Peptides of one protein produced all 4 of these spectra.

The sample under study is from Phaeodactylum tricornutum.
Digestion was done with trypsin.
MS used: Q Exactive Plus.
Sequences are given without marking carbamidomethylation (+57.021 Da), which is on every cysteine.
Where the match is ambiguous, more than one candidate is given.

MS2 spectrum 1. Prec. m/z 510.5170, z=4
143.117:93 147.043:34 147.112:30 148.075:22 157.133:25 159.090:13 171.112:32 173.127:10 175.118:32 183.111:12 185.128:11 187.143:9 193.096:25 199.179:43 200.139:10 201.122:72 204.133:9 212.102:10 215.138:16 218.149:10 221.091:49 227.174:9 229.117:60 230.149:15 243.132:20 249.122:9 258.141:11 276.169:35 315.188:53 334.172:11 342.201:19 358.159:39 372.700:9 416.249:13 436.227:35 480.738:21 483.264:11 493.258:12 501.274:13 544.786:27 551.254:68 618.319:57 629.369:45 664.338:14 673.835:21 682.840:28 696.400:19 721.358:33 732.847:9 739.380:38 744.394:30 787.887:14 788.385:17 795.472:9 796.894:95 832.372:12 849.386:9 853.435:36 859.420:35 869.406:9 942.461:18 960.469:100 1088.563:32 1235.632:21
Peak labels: 143.117 (int GL-CO); 147.112 (y1); 171.112 (int GL); 193.096 (a2); 199.179 (int LI-CO); 200.139 (y2-H2O); 201.122 (y2-NH3); 215.138 (int LE-CO); 218.149 (y2); 221.091 (b2); 227.174 (int LI); 229.117 (int ID); 230.149 (int KT); 243.132 (int LE); 276.169 (int FK); 315.188 (y6^2); 334.172 (b3); 342.201 (int LID); 358.159 (int DLE); 372.700 (y7^2); 416.249 (y4); 480.738 (y9^2); 493.258 (y13^3); 544.786 (y10^2); 618.319 (y11^2); 629.369 (y6); 673.835 (y12-H2O^2); 682.840 (y12^2); 739.380 (y13^2); 744.394 (y7); 787.887 (y14-H2O^2); 788.385 (y14-NH3^2); 796.894 (y14^2); 853.435 (y15^2); 859.420 (y8); 942.461 (y9-H2O); 960.469 (y9); 1088.563 (y10); 1235.632 (y11)
Best candidate: YGLIDLEFKTDDGRPTAK
Posterior probability: 99%

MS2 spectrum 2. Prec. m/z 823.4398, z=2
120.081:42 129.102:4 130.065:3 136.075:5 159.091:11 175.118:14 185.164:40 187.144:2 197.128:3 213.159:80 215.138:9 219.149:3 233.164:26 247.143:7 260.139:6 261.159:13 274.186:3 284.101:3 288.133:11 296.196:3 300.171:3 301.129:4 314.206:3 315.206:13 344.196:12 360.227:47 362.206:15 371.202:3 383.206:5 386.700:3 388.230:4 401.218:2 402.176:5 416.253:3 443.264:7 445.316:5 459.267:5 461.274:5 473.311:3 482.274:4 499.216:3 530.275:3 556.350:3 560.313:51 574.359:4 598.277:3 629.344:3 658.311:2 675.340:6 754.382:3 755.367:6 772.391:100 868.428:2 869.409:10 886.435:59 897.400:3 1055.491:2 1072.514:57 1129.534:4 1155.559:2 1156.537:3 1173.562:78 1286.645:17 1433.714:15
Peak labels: 120.081 (imm. F); 159.091 (imm. W); 175.118 (y1); 185.164 (a2); 187.144 (int IT-CO); 197.128 (int IT-H2O); 213.159 (b2); 215.138 (int IT); 219.149 (int VF-CO); 233.164 (int FI-CO); 247.143 (int VF); 260.139 (int TW-CO); 261.159 (int FI); 274.186 (y2); 288.133 (int TW); 301.129 (int WN); 344.196 (int FIT-H2O); 360.227 (b3); 362.206 (int FIT); 371.202 (y3-NH3); 383.206 (int ITW-H2O); 386.700 (y7^2); 388.230 (y3); 401.218 (int ITW); 402.176 (int TWN); 445.316 (a4); 459.267 (y4); 461.274 (int VFIT); 473.311 (b4); 499.216 (int PDTAN); 556.350 (b5-H2O); 560.313 (y5); 574.359 (b5); 598.277 (int PDTANV); 658.311 (y6-NH3); 675.340 (y6); 754.382 (y7-H2O); 755.367 (y7-NH3); 772.391 (y7); 868.428 (y8-H2O); 869.409 (y8-NH3); 886.435 (y8); 1055.491 (y9-NH3); 1072.514 (y9); 1155.559 (y10-H2O); 1156.537 (y10-NH3); 1173.562 (y10); 1286.645 (y11); 1433.714 (y12)
Best candidate: LVFITWNPDTANVR
Posterior probability: 99%

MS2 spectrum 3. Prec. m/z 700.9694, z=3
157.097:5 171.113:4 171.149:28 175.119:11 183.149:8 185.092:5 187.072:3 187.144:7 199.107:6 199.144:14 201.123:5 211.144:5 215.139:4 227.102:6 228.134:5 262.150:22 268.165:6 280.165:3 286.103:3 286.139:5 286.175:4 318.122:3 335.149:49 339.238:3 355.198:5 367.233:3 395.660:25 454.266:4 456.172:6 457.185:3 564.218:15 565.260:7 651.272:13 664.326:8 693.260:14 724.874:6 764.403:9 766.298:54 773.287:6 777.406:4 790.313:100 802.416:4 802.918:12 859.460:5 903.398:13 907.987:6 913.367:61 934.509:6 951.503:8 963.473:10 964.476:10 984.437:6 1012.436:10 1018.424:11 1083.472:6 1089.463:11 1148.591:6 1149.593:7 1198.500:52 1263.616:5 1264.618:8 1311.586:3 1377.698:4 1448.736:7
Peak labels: 171.113 (int VA); 175.119 (y1); 183.149 (int LP-CO); 187.072 (int AD); 199.107 (int PE-CO); 211.144 (int LP); 227.102 (int PE); 286.139 (int VAD); 318.122 (y2-NH3); 335.149 (y2); 395.660 (y6^2); 456.172 (int PEND); 457.185 (b7^2); 564.218 (y4); 651.272 (b5); 693.260 (y5); 766.298 (b6); 773.287 (y6-NH3); 790.313 (y6); 903.398 (y7); 913.367 (b7); 984.437 (y16-H2O^2); 1012.436 (b8); 1018.424 (y8); 1083.472 (b9); 1089.463 (y9); 1198.500 (b10); 1311.586 (b11)
Best candidate: DRTYDDFVADLPENDCR
Posterior probability: 99%

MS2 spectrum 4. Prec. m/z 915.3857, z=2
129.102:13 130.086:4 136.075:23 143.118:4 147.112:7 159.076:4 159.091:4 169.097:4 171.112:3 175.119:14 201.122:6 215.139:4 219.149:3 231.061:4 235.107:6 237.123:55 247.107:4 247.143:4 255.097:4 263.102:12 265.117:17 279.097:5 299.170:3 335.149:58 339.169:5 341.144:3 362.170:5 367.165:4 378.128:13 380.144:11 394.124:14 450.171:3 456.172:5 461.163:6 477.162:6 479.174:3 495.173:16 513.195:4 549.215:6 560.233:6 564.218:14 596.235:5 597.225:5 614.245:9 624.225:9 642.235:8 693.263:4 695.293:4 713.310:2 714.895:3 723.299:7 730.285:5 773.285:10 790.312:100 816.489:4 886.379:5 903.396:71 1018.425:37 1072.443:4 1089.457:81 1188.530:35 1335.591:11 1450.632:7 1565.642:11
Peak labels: 136.075 (imm. Y); 143.118 (int VA-CO); 171.112 (int VA); 175.119 (y1); 219.149 (int FV-CO); 231.061 (int DD); 235.107 (int DF-CO); 237.123 (a2); 247.107 (b2-H2O); 247.143 (int FV); 263.102 (int DF); 265.117 (b2); 279.097 (int YD); 335.149 (y2); 341.144 (int PEN); 362.170 (int DFV); 378.128 (int DDF); 380.144 (b3); 394.124 (int YDD); 450.171 (y3); 456.172 (int PEND); 477.162 (b4-H2O); 495.173 (b4); 564.218 (y4); 614.245 (a5); 624.225 (b5-H2O); 642.235 (b5); 693.263 (y5); 723.299 (b6-H2O); 773.285 (y6-NH3); 790.312 (y6); 886.379 (y7-NH3); 903.396 (y7); 1018.425 (y8); 1072.443 (y9-NH3); 1089.457 (y9); 1188.530 (y10); 1335.591 (y11); 1450.632 (y12); 1565.642 (y13)
Best candidate: TYDDFVADLPENDCR
Posterior probability: 99%

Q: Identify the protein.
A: ADF-H domain-containing protein (PTTT1_LOCUS20710, A0A8J9S638).

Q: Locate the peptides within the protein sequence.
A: DRTYDDFVADLPENDCR (30-46), TYDDFVADLPENDCR (32-46), YGLIDLEFKTDDGRPTAK (47-64), LVFITWNPDTANVR (65-78).

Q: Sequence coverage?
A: The coverage comes to 49 of 123 residues, or 40%.